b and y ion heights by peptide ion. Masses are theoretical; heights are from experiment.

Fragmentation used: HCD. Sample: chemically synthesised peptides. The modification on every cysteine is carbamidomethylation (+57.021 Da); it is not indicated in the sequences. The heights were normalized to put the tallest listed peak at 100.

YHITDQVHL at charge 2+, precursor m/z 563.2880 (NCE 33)
132.102 2 y1
269.161 59 y2
301.130 100 b2
368.229 6 y3
414.214 22 b3
481.756 26 y8++
496.288 4 y4
497.741 3 b8++
515.261 2 b4
611.315 4 y5
630.288 5 b5
712.362 34 y6
758.347 12 b6
825.446 39 y7
857.415 12 b7
962.505 2 y8

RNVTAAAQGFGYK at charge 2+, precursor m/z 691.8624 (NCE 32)
147.113 72 y1
271.151 5 b2
307.174 5 b6++
310.176 47 y2
342.693 17 b7++
367.198 75 y3
406.722 5 b8++
435.233 34 b9++
471.267 11 b4
514.266 28 y4
537.278 13 b11++
542.305 16 b5
571.287 51 y5
613.342 43 b6
684.379 52 b7
699.346 12 y6
770.383 13 y7
812.437 60 b8
841.420 14 y8
869.459 77 b9
912.457 11 y9
1013.505 14 y10
1016.527 50 b10
1073.549 100 b11
1226.616 7 y12
1236.612 47 b12

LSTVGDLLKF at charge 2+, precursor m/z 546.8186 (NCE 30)
166.086 20 y1
201.123 63 b2
294.181 61 y2
302.171 8 b3
407.265 17 y3
520.349 7 y4
573.288 6 b6
635.376 9 y5
686.372 8 b7
692.398 100 y6
791.466 49 y7
892.514 65 y8
979.546 54 y9

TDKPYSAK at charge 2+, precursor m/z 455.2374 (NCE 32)
147.113 34 y1
217.082 14 b2
218.150 12 y2
283.153 4 y5++
305.182 21 y3
347.200 22 y6++
404.714 8 y7++
468.245 9 y4
565.298 100 y5
692.325 3 b6
693.393 27 y6
808.420 11 y7

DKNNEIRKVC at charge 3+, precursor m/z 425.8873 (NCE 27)
179.048 31 y1
244.129 3 b2
278.117 3 y2
338.202 47 y5++
402.723 3 y6++
406.212 2 y3
459.745 17 y7++
499.773 5 b8++
516.766 100 y8++
549.307 7 b9++
562.313 3 y4
580.814 5 y9++
601.258 5 b5
675.397 3 y5
804.440 2 y6

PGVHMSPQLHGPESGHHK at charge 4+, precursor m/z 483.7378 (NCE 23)
147.113 9 y1
261.628 9 b5++
283.146 9 y5++
284.172 9 y2
305.144 55 b6++
381.191 9 b11+++
391.209 27 b4
396.193 9 y7++
417.700 9 b8++
424.704 27 y8++
441.890 36 y12+++
493.234 18 y9++
514.581 18 y14+++
542.771 18 b10++
549.776 9 y10++
550.260 18 b16+++
609.281 18 b6
612.297 27 y17+++
662.331 100 y12++
684.330 18 b13++
705.847 18 y13++
706.334 18 b7
824.886 9 b16++